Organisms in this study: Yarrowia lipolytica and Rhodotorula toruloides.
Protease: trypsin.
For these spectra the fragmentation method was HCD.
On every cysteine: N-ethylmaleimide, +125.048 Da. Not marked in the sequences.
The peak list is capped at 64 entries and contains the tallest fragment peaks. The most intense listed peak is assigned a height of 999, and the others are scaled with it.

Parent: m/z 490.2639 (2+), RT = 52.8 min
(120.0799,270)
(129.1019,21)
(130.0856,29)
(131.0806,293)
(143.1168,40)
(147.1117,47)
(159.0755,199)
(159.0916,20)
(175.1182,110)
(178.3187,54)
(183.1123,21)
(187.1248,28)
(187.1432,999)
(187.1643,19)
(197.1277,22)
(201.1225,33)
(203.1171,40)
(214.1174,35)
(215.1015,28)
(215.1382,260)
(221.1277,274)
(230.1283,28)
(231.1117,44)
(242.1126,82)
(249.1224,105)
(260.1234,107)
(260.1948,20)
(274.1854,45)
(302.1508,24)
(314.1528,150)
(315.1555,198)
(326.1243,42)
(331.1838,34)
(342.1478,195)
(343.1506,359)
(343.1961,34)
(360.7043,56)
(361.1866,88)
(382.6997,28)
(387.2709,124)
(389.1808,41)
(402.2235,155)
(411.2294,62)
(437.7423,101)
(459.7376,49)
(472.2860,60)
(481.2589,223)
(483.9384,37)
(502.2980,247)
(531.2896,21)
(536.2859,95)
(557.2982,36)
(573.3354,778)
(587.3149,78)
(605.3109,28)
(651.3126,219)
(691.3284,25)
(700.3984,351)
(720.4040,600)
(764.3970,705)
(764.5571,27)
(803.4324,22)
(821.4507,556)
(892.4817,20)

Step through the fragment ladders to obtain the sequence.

The precursor sits at m/z 490.2639 with charge 2+, so the neutral mass is 978.513 Da.

With water plus a proton (19.018) as the starting point, the y ladder from the C-terminus reads:
y1 175.1182: +156.1004 = R
y2 274.1854: +99.0672 = V
y3 387.2709: +113.0855 = L/I
y4 502.2980: +115.0271 = D
y5 573.3354: +71.0374 = A
y6 720.4040: +147.0686 = F
y7 821.4507: +101.0467 = T
y8 892.4817: +71.0310 = A
Whole peptide (MH+) minus the last y ion: 87.04 = S

b series from the N-terminal end, starting value H+ (1.007):
b2 159.0755: +158.0682 = possibly A + S, or G + T
b3 260.1234: +101.0479 = T

For the matched peptide, SATFADIVR, the calculated mass is 978.513 Da. The ladders do not distinguish L from I.

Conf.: 0.99
Assignments: 573.34 y5 | 720.40 y6 | 821.45 y7 | 131.08 a2 | 221.13 internal TF-CO | 120.08 Imm-F | 502.30 y4 | 481.26 p-H2O++ | 159.08 b2 | 402.22 y7-H2O++ | 387.27 y3 | 175.12 y1 | 260.12 b3 | 249.12 internal TF | 437.74 y8-H2O++ | 242.11 b3-H2O | 411.23 y7++ | 360.70 y6++ | 274.19 y2 | 231.11 internal TF-H2O | 389.18 b4-H2O | 803.43 y7-H2O | 892.48 y8